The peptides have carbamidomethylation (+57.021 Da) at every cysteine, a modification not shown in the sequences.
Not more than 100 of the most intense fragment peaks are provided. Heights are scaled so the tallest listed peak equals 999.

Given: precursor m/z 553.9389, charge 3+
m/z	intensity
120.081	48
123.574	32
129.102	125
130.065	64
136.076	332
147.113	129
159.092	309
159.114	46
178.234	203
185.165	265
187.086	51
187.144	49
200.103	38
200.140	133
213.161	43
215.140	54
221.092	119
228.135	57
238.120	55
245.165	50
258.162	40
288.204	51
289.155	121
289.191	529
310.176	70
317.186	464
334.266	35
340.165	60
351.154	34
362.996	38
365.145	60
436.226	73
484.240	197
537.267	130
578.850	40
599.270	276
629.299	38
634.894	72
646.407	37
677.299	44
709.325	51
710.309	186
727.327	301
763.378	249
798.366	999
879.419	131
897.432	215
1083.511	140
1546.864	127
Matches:
* VLNSYWVAQDSSYK (prob. 99%)
Theoretical neutral mass: 1658.7940 Da | Backbone bonds with an ion: 9 of 13 | Order not shown by the fragments: V1-L2, N3-Y5
Peak identities: 129.102 = y1-H2O, 136.076 = imm. Y, 147.113 = y1, 159.092 = imm. W, 185.165 = a2, 200.103 = int. AQ, 200.140 = int. LN-CO, 213.161 = b2, 228.135 = int. LN, 310.176 = y2, 365.145 = int. NSY, 484.240 = y4, 599.270 = y5, 727.327 = y6, 763.378 = b6, 798.366 = y7, 879.419 = y8-H2O, 897.432 = y8, 1083.511 = y9

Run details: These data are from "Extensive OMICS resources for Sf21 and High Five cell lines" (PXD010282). The study's record names Spodoptera frugiperda and Trichoplusia ni. Recorded for this sample: strain: High Five; material: cells; extract: tryptic peptides, high pH reversed-phase prefractionated; method: MaxQuant Andromeda peak list, HCD FTMS. The sample was digested using trypsin. Fragment peaks have been charge-reduced to 1+ wherever their charge could be determined.